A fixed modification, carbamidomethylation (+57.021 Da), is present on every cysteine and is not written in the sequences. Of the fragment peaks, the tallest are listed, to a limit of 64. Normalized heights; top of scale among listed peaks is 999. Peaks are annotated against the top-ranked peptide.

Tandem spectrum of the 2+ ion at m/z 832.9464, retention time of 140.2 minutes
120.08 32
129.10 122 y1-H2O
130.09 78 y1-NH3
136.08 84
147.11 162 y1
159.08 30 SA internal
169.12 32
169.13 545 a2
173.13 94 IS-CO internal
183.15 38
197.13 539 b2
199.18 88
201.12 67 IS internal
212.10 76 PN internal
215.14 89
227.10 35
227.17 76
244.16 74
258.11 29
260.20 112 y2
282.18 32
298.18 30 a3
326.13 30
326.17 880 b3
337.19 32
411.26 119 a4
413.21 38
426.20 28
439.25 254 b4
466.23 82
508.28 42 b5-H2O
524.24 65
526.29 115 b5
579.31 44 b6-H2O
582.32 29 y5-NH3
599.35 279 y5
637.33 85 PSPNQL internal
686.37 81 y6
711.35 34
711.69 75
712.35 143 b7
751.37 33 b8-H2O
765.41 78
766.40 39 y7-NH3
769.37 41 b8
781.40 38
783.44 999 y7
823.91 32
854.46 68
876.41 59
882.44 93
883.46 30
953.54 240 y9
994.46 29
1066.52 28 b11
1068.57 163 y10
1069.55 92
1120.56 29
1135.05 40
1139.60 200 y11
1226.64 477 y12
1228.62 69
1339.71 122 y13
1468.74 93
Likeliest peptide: PVEISADGLPSPNQLK
Estimated probability: 99%
Formula: C73H121N19O25
Precursor error: +0.1 ppm
Matched intensity: 78%
Bonds covered: 12 of 15
Protein match: 1-phosphatidylinositol 4,5-bisphosphate phosphodiesterase gamma-1 (PLCG1, P19174)
Species: Homo sapiens
Order not shown by the fragments: P1-V2, P12-Q14

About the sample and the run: This one is from Homo sapiens. Protein cleavage by trypsin. Peptide fragmentation: HCD.